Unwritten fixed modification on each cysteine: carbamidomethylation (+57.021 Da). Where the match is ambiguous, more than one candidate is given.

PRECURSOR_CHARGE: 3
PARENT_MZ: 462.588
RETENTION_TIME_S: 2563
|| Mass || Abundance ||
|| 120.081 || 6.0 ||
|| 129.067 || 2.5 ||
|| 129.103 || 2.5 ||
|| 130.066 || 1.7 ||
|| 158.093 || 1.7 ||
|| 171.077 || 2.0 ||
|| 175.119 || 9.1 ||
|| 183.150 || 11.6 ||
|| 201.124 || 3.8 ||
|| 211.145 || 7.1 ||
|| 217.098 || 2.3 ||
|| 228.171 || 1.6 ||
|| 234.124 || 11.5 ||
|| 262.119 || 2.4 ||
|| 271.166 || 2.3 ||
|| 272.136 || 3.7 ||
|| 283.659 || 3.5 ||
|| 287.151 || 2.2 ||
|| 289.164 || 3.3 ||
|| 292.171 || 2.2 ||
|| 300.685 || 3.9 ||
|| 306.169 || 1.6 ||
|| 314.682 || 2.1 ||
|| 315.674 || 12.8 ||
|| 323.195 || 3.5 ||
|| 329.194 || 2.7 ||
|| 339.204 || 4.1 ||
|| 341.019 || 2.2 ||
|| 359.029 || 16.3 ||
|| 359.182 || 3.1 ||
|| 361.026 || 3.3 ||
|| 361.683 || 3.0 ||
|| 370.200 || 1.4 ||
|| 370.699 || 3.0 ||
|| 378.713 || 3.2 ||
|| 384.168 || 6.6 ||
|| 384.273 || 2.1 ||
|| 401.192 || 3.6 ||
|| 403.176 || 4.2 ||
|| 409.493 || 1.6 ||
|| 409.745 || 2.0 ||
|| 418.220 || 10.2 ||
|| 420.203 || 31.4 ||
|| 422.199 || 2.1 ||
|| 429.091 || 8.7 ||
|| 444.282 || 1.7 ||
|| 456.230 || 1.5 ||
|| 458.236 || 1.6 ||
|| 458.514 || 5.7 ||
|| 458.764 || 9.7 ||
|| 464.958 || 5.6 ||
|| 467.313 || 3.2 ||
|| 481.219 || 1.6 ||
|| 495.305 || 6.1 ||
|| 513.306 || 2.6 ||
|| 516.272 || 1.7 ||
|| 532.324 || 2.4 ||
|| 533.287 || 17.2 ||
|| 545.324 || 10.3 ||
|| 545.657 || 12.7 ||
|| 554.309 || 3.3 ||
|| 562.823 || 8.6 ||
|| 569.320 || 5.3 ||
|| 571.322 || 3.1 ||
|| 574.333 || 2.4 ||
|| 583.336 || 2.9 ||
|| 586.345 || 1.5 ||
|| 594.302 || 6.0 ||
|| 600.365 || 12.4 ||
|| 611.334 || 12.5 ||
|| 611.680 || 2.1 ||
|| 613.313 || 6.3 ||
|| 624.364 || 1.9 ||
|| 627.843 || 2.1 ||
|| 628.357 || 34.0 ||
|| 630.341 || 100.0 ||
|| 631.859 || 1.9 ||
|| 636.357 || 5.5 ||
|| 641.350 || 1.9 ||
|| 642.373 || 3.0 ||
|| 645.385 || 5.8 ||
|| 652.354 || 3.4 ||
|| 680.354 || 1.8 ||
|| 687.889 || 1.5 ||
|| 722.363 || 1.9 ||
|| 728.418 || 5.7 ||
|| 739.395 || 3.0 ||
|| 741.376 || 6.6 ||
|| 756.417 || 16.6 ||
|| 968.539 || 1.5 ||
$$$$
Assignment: NFRPLQPLMNR
Confidence: secure, 99%
Alternative assignments: n/a
PTMs: none; Theoretical neutral mass: 1384.7398 Da; Bonds covered: 9 of 10; Source protein: Carbonic anhydrase 5B, mitochondrial (CA5B, Q9Y2D0); Location: 280-290; Organism: Homo sapiens; Measured neutral mass: 1384.742 Da
Fragment matches: 120.081 = immonium F | 158.093 = y(1)-NH3 | 175.119 = y(1) | 183.150 = internal PL-CO | 211.145 = internal PL | 234.124 = a(2) | 262.119 = b(2) | 272.136 = y(2)-NH3 | 289.164 = y(2) | 306.169 = b(5)-NH3++ | 314.682 = b(5)++ | 315.674 = y(5)++ | 339.204 = internal PLQ | 370.200 = b(6)-NH3++ | 378.713 = b(6)++ | 401.192 = b(3)-NH3 | 403.176 = y(3)-NH3 | 418.220 = b(3) | 420.203 = y(3) | 456.230 = internal PLMN | 495.305 = internal RPLQ | 533.287 = y(4) | 554.309 = y(9)-NH3++ | 562.823 = y(9)++ | 600.365 = a(5) | 611.334 = b(5)-NH3 | 613.313 = y(5)-NH3 | 627.843 = y(10)-NH3++ | 628.357 = b(5) | 630.341 = y(5) | 636.357 = y(10)++ | 728.418 = a(6) | 739.395 = b(6)-NH3 | 741.376 = y(6)-NH3 | 756.417 = b(6) | 968.539 = y(8)

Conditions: Organism of origin: Homo sapiens. Peptides were fragmented with HCD.